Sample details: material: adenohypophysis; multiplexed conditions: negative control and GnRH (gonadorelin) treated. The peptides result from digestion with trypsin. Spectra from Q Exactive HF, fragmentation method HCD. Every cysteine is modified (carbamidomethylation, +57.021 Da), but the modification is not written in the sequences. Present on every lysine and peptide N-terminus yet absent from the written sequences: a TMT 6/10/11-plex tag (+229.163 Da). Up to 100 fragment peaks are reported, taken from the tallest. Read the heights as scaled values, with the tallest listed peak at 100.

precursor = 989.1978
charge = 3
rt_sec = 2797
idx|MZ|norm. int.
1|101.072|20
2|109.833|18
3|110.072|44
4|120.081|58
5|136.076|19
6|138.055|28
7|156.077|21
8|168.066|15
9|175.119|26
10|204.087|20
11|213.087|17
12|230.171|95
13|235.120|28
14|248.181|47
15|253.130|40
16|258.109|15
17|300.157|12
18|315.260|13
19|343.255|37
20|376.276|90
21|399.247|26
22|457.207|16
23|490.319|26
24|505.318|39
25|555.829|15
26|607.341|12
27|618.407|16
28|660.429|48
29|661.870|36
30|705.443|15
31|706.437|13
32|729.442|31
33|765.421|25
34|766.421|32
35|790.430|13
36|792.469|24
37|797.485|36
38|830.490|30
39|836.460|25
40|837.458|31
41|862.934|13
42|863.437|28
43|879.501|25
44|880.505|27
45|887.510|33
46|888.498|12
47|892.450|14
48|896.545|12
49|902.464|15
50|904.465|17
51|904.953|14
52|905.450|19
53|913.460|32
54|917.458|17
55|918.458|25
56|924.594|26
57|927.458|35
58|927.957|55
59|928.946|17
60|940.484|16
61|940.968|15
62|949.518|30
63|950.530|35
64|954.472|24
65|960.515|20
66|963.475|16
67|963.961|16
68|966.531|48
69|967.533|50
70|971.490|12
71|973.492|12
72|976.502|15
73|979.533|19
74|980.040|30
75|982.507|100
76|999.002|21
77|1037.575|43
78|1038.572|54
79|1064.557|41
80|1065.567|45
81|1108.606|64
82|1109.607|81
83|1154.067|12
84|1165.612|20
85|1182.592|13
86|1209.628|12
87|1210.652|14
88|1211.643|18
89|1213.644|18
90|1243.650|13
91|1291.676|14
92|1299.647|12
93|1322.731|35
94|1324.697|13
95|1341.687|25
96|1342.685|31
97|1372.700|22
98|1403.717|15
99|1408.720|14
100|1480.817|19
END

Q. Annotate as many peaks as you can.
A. [(110.072, "imm H"), (230.171, "tag ion"), (300.157, "internal EIG"), (315.260, "a1"), (343.255, "b1"), (376.276, "y1"), (399.247, "y6 2+"), (490.319, "y3"), (555.829, "y9 2+"), (660.429, "y5"), (661.870, "y11 2+"), (729.442, "b5"), (797.485, "y6"), (830.490, "b6"), (887.510, "b7"), (896.545, "y7"), (982.507, "y17-H2O 2+"), (1243.650, "b10"), (1322.731, "y11"), (1372.700, "b11"), (1480.817, "y13")]

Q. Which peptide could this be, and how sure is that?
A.
  IEGSITGPCVEIGTPDVDVHGLGGK: high, 99%

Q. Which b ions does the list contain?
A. b1, b5, b6, b7, b10 and b11.

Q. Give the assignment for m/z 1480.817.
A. The ion y13 gives the peak at m/z 1480.817; it corresponds to the last 13 residues (GTPDVDVHGLGGK), charge 1+.

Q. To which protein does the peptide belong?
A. AHNAK nucleoprotein (Ahnak, A0ABK0LFP9), residues 446 to 470; number of other genes with the same peptide: 1.

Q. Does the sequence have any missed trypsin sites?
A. Missed sites: 0.